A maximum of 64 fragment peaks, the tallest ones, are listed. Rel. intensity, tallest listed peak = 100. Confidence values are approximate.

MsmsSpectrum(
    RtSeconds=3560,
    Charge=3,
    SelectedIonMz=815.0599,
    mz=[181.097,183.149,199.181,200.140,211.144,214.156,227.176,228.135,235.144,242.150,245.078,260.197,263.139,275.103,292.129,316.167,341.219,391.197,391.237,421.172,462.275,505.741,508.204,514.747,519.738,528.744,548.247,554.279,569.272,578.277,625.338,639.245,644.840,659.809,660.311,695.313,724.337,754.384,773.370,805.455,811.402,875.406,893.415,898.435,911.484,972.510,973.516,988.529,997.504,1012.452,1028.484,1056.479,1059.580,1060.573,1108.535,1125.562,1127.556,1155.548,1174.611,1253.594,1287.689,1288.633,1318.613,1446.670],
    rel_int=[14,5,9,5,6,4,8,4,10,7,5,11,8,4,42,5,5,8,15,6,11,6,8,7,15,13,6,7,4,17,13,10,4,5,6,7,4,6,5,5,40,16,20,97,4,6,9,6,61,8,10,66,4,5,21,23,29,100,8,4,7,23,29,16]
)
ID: DEFRFPTYVYQVSGEYAMLK 0.99
Modifications: none | Calculated monoisotopic mass: 2442.1566 Da | Precursor mass error: +0.5 ppm | Intensity explained: 82% | Source protein: Delta-aminolevulinic acid dehydratase (hemB, Q0K650) | Protein positions: 268-287 | Taxon: Cupriavidus necator | Observed mass: 2442.158 Da | Order not shown by the fragments: D1-E2, F3-R4, P6-T7, L19-K20
Explained peaks: 200.140 int. QV-CO, 228.135 int. QV, 235.144 int. YV-CO, 245.078 b2, 260.197 y2, 263.139 int. YV, 292.129 int. YQ, 316.167 int. AML, 391.197 int. VYQ, 391.237 y3, 421.172 int. GEYA, 462.275 y4, 519.738 b8-H2O^2+, 528.744 b8^2+, 548.247 b4, 554.279 y10-H2O^2+, 569.272 b9-H2O^2+, 578.277 b9^2+, 625.338 y5, 659.809 b10^2+, 660.311 b10^2+ M+1, 695.313 b5, 754.384 y6, 773.370 b12^2+, 811.402 y7, 875.406 b7-H2O, 893.415 b7, 898.435 y8, 997.504 y9, 1028.484 a8, 1056.479 b8, 1108.535 y10-NH3, 1125.562 y10, 1127.556 a9, 1155.548 b9, 1288.633 y11, 1318.613 b10, 1446.670 b11

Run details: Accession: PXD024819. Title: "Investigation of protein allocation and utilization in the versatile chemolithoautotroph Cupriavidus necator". Organism of origin: Cupriavidus necator H16. Experimental condition: strain: H16 (DSM 428); genome: GCA_000009285.2; material: whole cells; setting: chemostat steady state; medium: minimal medium, ammonium limitation (fructose carbon source); dilution rate: 0.25 per hour. Enzyme used for proteolysis: trypsin. Fragment spectra were generated by HCD and measured on Q Exactive HF.